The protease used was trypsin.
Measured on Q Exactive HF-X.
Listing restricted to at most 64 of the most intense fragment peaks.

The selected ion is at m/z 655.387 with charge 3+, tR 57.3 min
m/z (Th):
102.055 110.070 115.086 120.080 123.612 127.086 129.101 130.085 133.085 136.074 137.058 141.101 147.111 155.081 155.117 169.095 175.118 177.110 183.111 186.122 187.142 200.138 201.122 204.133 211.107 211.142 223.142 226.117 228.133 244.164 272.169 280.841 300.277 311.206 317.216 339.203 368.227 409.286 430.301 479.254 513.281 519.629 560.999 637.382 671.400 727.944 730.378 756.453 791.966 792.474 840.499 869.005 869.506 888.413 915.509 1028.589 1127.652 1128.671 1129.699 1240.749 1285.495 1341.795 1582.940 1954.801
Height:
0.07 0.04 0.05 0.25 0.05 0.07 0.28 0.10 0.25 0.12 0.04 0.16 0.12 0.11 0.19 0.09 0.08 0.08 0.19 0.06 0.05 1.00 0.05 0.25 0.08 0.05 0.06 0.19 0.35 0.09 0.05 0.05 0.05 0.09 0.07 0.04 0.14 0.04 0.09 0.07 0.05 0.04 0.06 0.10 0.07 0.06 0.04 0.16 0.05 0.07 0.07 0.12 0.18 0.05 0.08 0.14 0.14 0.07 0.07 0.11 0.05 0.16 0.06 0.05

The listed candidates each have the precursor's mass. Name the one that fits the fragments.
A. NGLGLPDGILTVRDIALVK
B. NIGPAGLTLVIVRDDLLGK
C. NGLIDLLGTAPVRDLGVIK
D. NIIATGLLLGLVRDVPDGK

Answer: B

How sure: very strong, 99%
Marked peaks: 127.086: internal-GP-CO, 129.101: y1-H2O, 130.085: y1-NH3, 141.101: internal-PA-CO, 147.111: y1, 155.081: internal-GP, 169.095: internal-PA, 186.122: y2-H2O, 200.138: a2, 204.133: y2, 211.107: b2-NH3, 226.117: internal-GPA, 228.133: b2, 317.216: y3, 430.301: y4, 671.400: y12++, 727.944: y13++, 756.453: y14++, 791.966: y15++, 792.474: y15++ isotope, 840.499: y16++, 869.005: y17++, 869.506: y17++ isotope, 915.509: y8, 1028.589: y9, 1240.749: y11, 1341.795: y12, 1582.940: y15